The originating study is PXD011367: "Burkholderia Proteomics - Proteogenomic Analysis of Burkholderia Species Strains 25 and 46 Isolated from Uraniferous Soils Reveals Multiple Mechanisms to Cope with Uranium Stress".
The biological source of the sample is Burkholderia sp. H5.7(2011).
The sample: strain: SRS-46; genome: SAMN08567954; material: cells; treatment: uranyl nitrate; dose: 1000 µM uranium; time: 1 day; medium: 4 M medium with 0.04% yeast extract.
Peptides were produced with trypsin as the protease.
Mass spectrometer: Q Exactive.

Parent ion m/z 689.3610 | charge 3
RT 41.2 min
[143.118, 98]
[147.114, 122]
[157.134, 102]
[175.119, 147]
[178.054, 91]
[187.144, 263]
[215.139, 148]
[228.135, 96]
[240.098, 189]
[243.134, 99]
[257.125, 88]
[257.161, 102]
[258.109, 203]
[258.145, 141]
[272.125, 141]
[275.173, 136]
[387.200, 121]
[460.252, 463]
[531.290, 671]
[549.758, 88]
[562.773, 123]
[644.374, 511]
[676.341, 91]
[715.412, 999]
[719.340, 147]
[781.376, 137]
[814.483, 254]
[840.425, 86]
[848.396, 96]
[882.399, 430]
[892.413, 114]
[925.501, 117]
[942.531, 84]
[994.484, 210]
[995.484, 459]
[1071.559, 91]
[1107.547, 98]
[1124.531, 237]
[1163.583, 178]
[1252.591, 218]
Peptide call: GAEFDKAYIEQVALAGQQK (secure)
PTMs: none; Elemental formula: C92H144N24O30; Error: +6.4 ppm; Share of listed intensity explained: 75%; Bonds covered: 12 of 18; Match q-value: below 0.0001; Neutral mass: 2065.061 Da; Order taken from the database: G1-E3, F4-A7, G16-Q17
Peak assignments: y1 147.11; y2 275.17; y4 460.25; y5 531.29; y6 644.37; y7 715.41; y8 814.48; y9 942.53; b3 258.11; b7 719.34; b8 882.40; b9 995.48; b10 1124.53; b10^2+ 562.77; b11 1252.59; b12^2+ 676.34; y2-H2O 257.16; y2-NH3 258.15; y9-NH3 925.50; b3-H2O 240.10; internal IE-CO 215.14; internal QV 228.14; internal IE 243.13; internal QQ 257.13